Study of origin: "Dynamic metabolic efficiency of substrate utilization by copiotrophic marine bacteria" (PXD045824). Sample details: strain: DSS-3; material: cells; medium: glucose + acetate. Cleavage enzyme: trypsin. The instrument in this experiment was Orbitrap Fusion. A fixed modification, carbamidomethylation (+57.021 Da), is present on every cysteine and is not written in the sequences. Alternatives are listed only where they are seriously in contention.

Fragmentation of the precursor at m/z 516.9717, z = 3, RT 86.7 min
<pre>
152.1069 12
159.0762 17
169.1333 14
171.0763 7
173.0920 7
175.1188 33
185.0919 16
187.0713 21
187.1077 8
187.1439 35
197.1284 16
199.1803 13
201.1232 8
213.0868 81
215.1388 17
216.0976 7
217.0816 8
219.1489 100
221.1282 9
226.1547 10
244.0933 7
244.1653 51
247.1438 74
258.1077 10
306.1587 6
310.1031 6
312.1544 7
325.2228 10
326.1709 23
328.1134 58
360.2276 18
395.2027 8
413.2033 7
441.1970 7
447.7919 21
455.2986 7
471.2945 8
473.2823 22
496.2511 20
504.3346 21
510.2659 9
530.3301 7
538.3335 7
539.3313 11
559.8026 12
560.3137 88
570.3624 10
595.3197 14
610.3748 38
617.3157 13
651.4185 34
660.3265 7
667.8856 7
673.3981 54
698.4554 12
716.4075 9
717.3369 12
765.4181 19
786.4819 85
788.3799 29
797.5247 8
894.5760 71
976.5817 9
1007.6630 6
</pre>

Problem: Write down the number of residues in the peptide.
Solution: Peptide length = 14 residues.

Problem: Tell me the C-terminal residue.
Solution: Lysine (K).

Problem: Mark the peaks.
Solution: {"a2": 187.1439, "b2-H2O": 197.1284, "b2": 215.1388, "y2-H2O": 226.1547, "y2": 244.1653, "b3-H2O": 312.1544, "int. PVK": 325.2228, "int. PDL": 326.1709, "int. DPD": 328.1134, "int. DPDL": 441.1970, "y8++": 447.7919, "int. KVNL": 455.2986, "y4": 471.2945, "y9++": 504.3346, "int. PVKVN": 538.3335, "y5": 570.3624, "y11++": 610.3748, "int. PVKVNL": 651.4185, "y12++": 667.8856, "y6": 698.4554, "y7": 797.5247, "y8": 894.5760, "y9": 1007.6630}

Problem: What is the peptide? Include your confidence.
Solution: LTDPDLPVKVNLPK 0.99

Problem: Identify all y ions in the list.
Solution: y2, y4, y5, y6, y7, y8, y9, y11 and y12.